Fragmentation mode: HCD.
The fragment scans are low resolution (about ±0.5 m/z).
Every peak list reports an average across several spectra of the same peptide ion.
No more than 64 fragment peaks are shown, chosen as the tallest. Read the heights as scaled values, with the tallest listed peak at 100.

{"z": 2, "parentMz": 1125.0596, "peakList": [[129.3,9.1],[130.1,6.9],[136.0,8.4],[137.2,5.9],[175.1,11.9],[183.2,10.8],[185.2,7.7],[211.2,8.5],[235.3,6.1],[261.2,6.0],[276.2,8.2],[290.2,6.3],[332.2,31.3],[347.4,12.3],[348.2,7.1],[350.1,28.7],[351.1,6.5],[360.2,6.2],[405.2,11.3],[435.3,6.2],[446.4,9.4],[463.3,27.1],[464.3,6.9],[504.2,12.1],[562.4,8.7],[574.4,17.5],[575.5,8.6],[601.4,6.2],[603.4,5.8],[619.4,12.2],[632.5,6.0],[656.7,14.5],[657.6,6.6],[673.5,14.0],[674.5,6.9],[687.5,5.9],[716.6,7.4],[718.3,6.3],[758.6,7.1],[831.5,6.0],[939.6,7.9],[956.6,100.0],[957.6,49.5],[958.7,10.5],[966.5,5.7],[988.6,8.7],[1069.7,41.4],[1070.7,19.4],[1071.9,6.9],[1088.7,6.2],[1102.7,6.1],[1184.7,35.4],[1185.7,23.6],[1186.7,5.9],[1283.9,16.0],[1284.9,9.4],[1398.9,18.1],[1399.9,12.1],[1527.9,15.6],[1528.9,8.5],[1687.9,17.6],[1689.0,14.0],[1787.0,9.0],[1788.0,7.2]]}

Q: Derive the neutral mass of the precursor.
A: Neutral mass: 2248.105 Da; formula: (m/z − 1.00728) × 2.

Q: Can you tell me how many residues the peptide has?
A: Residue count: 20.

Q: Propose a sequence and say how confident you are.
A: DSFIVC(cam)EDVDLPSVVQVATR
Estimated confidence: very strong, 99%

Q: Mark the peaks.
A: 175.1: a2 or y1, 185.2: b2-H2O, 276.2: y2, 332.2: b3-H2O, 347.4: y3, 350.1: b3, 351.1: b3+i, 435.3: a4, 446.4: y4, 463.3: b4, 464.3: b4+i, 562.4: b5, 574.4: y5, 575.5: y5+i, 673.5: y6, 674.5: y6+i, 939.6: y9-NH3, 956.6: y9, 957.6: y9+i, 966.5: b8, 1069.7: y10, 1070.7: y10+i, 1184.7: y11, 1185.7: y11+i, 1283.9: y12, 1284.9: y12+i, 1398.9: y13, 1399.9: y13+i, 1527.9: y14, 1528.9: y14+i, 1687.9: y15, 1689.0: y15+i, 1787.0: y16, 1788.0: y16+i

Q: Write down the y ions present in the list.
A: y2, y3, y4, y5, y6, y9, y10, y11, y12, y13, y14, y15 and y16.